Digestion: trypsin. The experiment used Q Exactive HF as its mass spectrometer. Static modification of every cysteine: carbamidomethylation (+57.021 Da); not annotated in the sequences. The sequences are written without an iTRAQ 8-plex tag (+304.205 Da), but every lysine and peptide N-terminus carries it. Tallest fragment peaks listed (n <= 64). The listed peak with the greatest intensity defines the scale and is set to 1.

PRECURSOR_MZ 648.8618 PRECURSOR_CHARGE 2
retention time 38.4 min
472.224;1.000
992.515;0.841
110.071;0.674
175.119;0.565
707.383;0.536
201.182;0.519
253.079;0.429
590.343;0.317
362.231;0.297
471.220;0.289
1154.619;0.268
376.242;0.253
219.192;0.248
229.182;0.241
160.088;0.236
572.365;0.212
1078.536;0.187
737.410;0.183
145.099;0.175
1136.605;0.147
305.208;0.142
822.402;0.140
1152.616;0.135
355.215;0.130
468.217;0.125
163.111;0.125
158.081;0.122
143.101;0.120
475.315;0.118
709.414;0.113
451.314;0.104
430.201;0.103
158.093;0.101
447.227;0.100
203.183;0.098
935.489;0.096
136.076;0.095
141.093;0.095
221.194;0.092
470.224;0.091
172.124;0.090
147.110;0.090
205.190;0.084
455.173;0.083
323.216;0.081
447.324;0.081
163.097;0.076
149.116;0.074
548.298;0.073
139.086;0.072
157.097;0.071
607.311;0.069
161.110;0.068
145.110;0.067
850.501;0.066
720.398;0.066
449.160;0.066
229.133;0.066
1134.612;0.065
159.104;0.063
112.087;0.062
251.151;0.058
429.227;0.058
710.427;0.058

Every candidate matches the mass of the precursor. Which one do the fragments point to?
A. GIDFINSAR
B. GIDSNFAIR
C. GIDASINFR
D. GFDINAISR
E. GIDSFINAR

Choose A, GIDFINSAR. b and y ions matched: 10 for A, 7 for B, 7 for C, 4 for D and 7 for E.

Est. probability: 99%
Labelled peaks: imm(R-NH3) 112.087; y1-NH3 158.093; y1 175.119; y2-NH3 229.133; b1 362.231; y4-NH3 430.201; y4 447.227; a2 447.324; b2 475.315; b3 590.343; y6 707.383; a4 709.414; b4 737.410; y7 822.402; b5 850.501; y8 935.489